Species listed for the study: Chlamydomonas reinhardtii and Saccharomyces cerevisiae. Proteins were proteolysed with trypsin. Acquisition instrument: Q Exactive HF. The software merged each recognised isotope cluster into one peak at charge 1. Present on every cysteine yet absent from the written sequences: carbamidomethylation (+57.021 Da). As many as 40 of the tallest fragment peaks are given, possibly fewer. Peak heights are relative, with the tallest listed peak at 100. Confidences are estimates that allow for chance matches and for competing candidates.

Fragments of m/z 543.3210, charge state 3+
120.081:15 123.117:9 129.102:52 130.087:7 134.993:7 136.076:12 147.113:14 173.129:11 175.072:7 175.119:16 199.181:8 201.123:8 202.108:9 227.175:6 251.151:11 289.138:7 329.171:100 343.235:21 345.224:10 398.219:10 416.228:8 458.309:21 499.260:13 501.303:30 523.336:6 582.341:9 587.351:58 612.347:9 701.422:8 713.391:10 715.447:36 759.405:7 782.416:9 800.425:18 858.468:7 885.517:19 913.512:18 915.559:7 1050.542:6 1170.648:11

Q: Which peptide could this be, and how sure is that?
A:
- VRDQITSLKELVAR [99%]

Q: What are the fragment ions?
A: [(175.119, "y1"), (345.224, "y3"), (458.309, "y4"), (587.351, "y5"), (715.447, "y6"), (915.559, "y8"), (499.260, "b4"), (612.347, "b5"), (713.391, "b6"), (800.425, "b7"), (913.512, "b8"), (1170.648, "b10"), (120.081, "b2-NH3++"), (782.416, "b7-H2O"), (885.517, "a8")]

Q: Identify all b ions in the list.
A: b4, b5, b6, b7, b8 and b10.

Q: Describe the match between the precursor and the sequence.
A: Error -0.3 ppm vs. calculated m/z 543.3212.